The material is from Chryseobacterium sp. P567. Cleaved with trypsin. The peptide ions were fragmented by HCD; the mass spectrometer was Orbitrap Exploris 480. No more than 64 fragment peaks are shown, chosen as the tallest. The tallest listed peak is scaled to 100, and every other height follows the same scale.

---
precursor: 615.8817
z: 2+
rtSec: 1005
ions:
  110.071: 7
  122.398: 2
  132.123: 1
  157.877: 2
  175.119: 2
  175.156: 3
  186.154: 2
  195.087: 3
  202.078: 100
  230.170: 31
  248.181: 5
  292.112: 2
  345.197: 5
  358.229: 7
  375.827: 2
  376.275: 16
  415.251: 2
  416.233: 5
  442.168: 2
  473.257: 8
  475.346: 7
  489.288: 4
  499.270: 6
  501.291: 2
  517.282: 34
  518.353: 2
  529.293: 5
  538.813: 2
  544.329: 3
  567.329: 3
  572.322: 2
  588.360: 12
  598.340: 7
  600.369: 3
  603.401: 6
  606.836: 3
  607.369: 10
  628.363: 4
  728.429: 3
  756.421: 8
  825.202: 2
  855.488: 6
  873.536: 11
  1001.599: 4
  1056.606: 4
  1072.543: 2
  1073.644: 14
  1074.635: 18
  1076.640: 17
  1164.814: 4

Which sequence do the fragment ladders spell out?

Charge 2+ and m/z 615.8817 put the neutral mass of the precursor at 1229.749 Da.

y ions: C-terminus first, starting mass water plus a proton (19.018):
y1 376.275: +357.257 = K(+229.16)
y2 475.346: +99.071 = V
y3 603.401: +128.055 = Q
y? 873.536: +270.135 = tentatively N + R, order unknown
From the final y ion to the full peptide (MH+): 357.22 = Q with the terminal +229.16

The b series is read from the N-terminus and starts from a proton (1.007):
b1 358.229: +357.222 = Q with the terminal +229.16
b2 415.251: +57.022 = G
b3 529.293: +114.042 = N
b4 628.363: +99.070 = V
b5 756.421: +128.058 = Q
b6 855.488: +99.067 = V
How far from the last b ion to MH+ minus water? 357.26 = K(+229.16)

The match is [TMT6plex]-QGNVQVK[TMT6plex] (calculated mass 1229.750 Da).

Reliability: 99%
Interpreted peaks: 376.275 [y1+]; 475.346 [y2+]; 603.401 [y3+]; 873.536 [y6+]; 358.229 [b1+]; 415.251 [b2+]; 529.293 [b3+]; 628.363 [b4+]; 756.421 [b5+]; 855.488 [b6+]; 600.369 [a4+]; 728.429 [a5+]; 607.369 [p-NH3++]; 230.170 [whole tag]